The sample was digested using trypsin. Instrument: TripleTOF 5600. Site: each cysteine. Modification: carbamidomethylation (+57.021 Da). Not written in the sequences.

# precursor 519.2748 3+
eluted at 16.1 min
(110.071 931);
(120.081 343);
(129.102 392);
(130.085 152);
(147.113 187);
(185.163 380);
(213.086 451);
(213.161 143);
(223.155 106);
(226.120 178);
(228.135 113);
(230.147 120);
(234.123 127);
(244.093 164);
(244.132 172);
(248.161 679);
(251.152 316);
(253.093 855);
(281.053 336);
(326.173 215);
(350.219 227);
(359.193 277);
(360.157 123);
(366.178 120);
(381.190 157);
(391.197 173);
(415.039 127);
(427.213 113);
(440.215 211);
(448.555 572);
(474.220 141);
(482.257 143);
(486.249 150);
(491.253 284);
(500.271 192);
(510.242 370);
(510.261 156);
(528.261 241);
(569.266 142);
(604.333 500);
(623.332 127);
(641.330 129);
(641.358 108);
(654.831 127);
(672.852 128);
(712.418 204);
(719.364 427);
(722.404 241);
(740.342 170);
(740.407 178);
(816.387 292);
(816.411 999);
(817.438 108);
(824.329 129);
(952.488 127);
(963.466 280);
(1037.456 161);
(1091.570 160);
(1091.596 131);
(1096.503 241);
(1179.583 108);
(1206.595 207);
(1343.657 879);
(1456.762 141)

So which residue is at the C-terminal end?
The residue is lysine (K).

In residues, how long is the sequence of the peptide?
It has 13 residues.

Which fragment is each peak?
147.11 = y1, 248.16 = y2, 491.25 = y4, 604.33 = y5, 719.36 = y6, 816.41 = y7, 963.47 = y8, 1091.57 = y9, 1206.60 = y10, 1343.66 = y11, 448.56 = y11 3+, 1456.76 = y12, 486.25 = y12 3+, 213.16 = b2, 350.22 = b3, 740.41 = b6, 952.49 = b8, 654.83 = b11 2+, 129.10 = y1-H2O, 130.09 = y1-NH3, 230.15 = y2-H2O, 359.19 = y3-H2O, 474.22 = y4-NH3, 722.40 = b6-H2O, 185.16 = a2, 712.42 = a6, 213.09 = internal-PD, 223.16 = internal-LH-CO, 228.14 = internal-LN, 244.09 = internal-NE, 251.15 = internal-LH, 253.09 = internal-HD, 326.17 = internal-PDL, 360.16 = internal-FPD, 366.18 = internal-LHD, 381.19 = internal-HDK, 391.20 = internal-DKF, 440.22 = internal-PDLN, 110.07 = imm H, 120.08 = imm F

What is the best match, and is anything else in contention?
{"VLHDKFPDLNETK": 0.99}